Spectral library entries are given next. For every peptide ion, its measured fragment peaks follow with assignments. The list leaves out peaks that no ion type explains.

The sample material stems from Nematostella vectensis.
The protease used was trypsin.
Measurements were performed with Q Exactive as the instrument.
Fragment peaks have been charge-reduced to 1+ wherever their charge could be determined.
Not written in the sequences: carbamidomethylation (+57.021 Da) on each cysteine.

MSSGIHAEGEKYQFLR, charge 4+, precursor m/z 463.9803
136.076	31	immonium Y
159.077	29	EG-CO internal
175.119	18	y1
187.072	10	EG internal
191.084	10	a2
209.104	13	HA internal
288.204	7	y2
435.272	23	y3
563.332	38	y4
726.392	55	y5
774.406	10	y13 2+
854.488	19	y6
1040.553	22	y8
1151.583	7	y9-H2O
1169.602	20	y9
1240.631	48	y10
1377.690	100	y11
1547.797	17	y13
1634.828	38	y14
1721.858	48	y15
Assignment confidence: firm, 99%

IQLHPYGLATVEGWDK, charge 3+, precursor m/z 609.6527
129.102	52	y1-H2O
130.087	16	y1-NH3
136.076	24	immonium Y
147.113	32	y1
159.092	23	immonium W
173.129	58	TV-CO internal
201.124	42	TV internal
229.118	16	VE internal
242.150	31	b2
251.150	32	LH internal
262.140	30	y2
286.140	18	VEG internal
492.294	34	b4
505.240	75	y4
616.275	24	y5-H2O
634.283	100	y5
733.353	48	y6
809.428	60	b7
834.397	51	y7
905.445	40	y8
922.515	47	b8
993.552	33	b9
1076.582	32	b10-H2O
1335.653	30	y12
Assignment confidence: firm, 99%